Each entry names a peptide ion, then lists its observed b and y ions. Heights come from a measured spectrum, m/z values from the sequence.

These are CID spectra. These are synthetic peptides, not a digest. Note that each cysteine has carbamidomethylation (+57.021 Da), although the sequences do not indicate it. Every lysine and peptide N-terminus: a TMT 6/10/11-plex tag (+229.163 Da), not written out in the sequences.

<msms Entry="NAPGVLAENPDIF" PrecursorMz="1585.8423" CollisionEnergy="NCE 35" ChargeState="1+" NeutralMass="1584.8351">
<m_z>1095.60 1307.68 1420.76 981.56 781.48 852.51 668.39 1171.60 569.32 1242.64 1192.65 805.37</m_z>
<RelativeIntensity>1.000 0.990 0.590 0.430 0.380 0.290 0.280 0.270 0.080 0.080 0.050 0.010</RelativeIntensity>
<annotation>"b9" "b11" "b12" "b8" "b6" "b7" "b5" "y11" "b4" "y12" "b10" "y7"</annotation>
</msms>

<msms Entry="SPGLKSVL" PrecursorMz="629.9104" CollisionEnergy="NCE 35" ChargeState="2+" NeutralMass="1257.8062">
<m_z>942.62 564.36 514.83 317.20 471.81 471.28 675.46 845.57 584.36 318.20 788.54 941.62 231.17 1028.65</m_z>
<RelativeIntensity>1.000 0.970 0.580 0.420 0.390 0.190 0.110 0.070 0.060 0.050 0.050 0.040 0.020 0.010</RelativeIntensity>
<annotation>"y7" "b7²⁺" "b6²⁺" "b1" "y7²⁺" "b3" "y4" "y6" "b4" "y3" "y5" "b5" "y2" "b6"</annotation>
</msms>

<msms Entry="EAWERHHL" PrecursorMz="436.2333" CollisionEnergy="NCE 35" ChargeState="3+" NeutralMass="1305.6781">
<m_z>519.77 588.30 269.16 451.24 359.21 474.74 745.37 281.66 406.22 132.10 616.33</m_z>
<RelativeIntensity>1.000 0.818 0.109 0.109 0.073 0.055 0.055 0.036 0.036 0.018 0.018</RelativeIntensity>
<annotation>"b6²⁺" "b7²⁺" "y2" "b5²⁺" "b1" "y7²⁺" "b4" "y4²⁺" "y3" "y1" "b3"</annotation>
</msms>

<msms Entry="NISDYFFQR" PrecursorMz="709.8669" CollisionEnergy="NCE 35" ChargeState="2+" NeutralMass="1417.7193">
<m_z>760.38 659.36 969.49 962.44 822.42 1116.56 344.21 1075.52 1244.61 457.30 544.33 875.40 450.25 597.31</m_z>
<RelativeIntensity>1.000 0.910 0.220 0.160 0.120 0.120 0.110 0.090 0.090 0.080 0.040 0.040 0.020 0.020</RelativeIntensity>
<annotation>"y5" "b4" "b6" "y7" "b5" "b7" "b1" "y8" "b8" "b2" "b3" "y6" "y3" "y4"</annotation>
</msms>

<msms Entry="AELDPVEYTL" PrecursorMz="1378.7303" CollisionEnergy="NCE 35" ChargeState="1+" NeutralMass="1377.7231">
<m_z>658.36 1146.59 983.52 1247.64 854.48 430.25 543.33 721.38 755.41</m_z>
<RelativeIntensity>1.000 0.340 0.330 0.200 0.120 0.060 0.060 0.030 0.030</RelativeIntensity>
<annotation>"b4" "b8" "b7" "b9" "b6" "b2" "b3" "y6" "b5"</annotation>
</msms>

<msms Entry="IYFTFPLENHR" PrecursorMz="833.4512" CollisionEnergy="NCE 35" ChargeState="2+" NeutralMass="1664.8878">
<m_z>1323.65 765.40 506.32 754.43 1013.52 343.25 901.50 1160.58 912.47 653.39 1240.68 426.22 1491.78 746.40 998.55 1354.72 507.26 1111.64 555.26 668.35 312.18 334.68 456.74 662.33</m_z>
<RelativeIntensity>1.000 0.840 0.610 0.590 0.580 0.570 0.570 0.570 0.430 0.410 0.310 0.260 0.220 0.170 0.170 0.160 0.100 0.100 0.070 0.070 0.060 0.050 0.020 0.020</RelativeIntensity>
<annotation>"y10" "y6" "b2" "b4" "y8" "b1" "b5" "y9" "y7" "b3" "b8" "y3" "b10" "b10²⁺" "b6" "b9" "y8²⁺" "b7" "y4" "y5" "y2" "y5²⁺" "y7²⁺" "y10²⁺"</annotation>
</msms>